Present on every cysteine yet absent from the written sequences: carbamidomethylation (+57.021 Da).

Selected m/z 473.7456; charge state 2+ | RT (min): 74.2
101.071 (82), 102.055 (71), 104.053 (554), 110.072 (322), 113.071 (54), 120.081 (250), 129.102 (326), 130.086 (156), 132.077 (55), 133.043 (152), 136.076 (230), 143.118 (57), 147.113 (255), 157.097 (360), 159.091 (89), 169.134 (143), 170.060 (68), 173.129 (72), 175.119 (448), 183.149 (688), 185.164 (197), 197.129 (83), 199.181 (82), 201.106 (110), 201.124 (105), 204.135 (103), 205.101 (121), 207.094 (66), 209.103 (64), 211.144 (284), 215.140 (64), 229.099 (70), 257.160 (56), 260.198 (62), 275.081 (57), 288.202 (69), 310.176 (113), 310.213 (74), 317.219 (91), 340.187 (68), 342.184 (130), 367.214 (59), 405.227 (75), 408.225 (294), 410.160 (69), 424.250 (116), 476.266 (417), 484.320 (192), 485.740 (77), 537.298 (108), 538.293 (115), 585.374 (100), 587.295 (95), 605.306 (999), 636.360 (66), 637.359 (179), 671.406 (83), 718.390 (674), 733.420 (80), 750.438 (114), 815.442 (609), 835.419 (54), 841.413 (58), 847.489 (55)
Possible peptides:
- MPIEAMVR: confident, 99%
Chemical formula: C40H71N11O11S2
Precursor mass error: -1.0 ppm
Share of listed intensity explained: 50%
Order not shown by the fragments: M6-V7
Fragment assignments:
101.071 82 n/a
102.055 71 immonium E
104.053 554 immonium M
110.072 322 n/a
113.071 54 n/a
120.081 250 n/a
129.102 326 n/a
130.086 156 n/a
132.077 55 n/a
133.043 152 n/a
136.076 230 n/a
143.118 57 n/a
147.113 255 n/a
157.097 360 n/a
159.091 89 n/a
169.134 143 n/a
170.060 68 n/a
173.129 72 n/a
175.119 448 y_1
183.149 688 int(PI-CO)
185.164 197 n/a
197.129 83 n/a
199.181 82 n/a
201.106 110 a_2
201.124 105 n/a
204.135 103 n/a
205.101 121 n/a
207.094 66 n/a
209.103 64 n/a
211.144 284 int(PI)
215.140 64 n/a
229.099 70 b_2
257.160 56 y_2-NH3
260.198 62 n/a
275.081 57 n/a
288.202 69 n/a
310.176 113 n/a
310.213 74 n/a
317.219 91 n/a
340.187 68 int(PIE)
342.184 130 b_3
367.214 59 n/a
405.227 75 y_3
408.225 294 y_7(2+)
410.160 69 n/a
424.250 116 n/a
476.266 417 y_4
484.320 192 n/a
485.740 77 n/a
537.298 108 n/a
538.293 115 n/a
585.374 100 n/a
587.295 95 y_5-H2O
605.306 999 y_5
636.360 66 n/a
637.359 179 n/a
671.406 83 n/a
718.390 674 y_6
733.420 80 n/a
750.438 114 n/a
815.442 609 y_7
835.419 54 n/a
841.413 58 n/a
847.489 55 n/a

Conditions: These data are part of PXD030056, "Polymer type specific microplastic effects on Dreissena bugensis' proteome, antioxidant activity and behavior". The sample material stems from Dreissena rostriformis bugensis. Recorded for this sample: material: digestive gland. enzyme=trypsin. Run on Q Exactive HF-X.